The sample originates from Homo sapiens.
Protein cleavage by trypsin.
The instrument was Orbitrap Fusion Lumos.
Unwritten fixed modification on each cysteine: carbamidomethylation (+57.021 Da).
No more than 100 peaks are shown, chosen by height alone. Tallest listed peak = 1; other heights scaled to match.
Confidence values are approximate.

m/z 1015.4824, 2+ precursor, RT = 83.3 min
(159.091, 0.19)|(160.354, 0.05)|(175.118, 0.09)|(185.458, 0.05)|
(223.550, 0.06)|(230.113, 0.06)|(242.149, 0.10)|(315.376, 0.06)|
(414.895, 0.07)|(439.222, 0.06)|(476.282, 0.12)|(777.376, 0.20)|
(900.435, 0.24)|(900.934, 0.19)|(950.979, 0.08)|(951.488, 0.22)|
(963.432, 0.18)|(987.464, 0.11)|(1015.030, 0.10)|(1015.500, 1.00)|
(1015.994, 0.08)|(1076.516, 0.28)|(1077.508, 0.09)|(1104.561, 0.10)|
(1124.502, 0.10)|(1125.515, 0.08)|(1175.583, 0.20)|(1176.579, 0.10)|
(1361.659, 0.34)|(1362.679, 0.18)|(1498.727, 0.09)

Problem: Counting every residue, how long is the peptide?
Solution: The peptide is 18 residues long.

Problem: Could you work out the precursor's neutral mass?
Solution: That works out to 2028.950 Da: (m/z − 1.00728) × 2.

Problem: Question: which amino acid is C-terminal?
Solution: Arginine, R.

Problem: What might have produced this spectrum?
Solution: TEPGFHWVIADGEDTTVR
Confidence: almost certain

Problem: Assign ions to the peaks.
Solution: 159.091 W immonium; 175.118 y1; 476.282 y4; 777.376 y7; 900.435 y16++; 900.934 y16++ isotope; 963.432 y9; 1076.516 y10; 1175.583 y11; 1176.579 y11 isotope; 1361.659 y12; 1498.727 y13

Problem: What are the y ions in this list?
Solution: y1, y4, y7, y9, y10, y11, y12, y13 and y16.

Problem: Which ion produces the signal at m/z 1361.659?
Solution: Peak at m/z 1361.659, assigned y12: the last 12 residues (WVIADGEDTTVR), charge 1+.

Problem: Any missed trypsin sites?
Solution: It has none.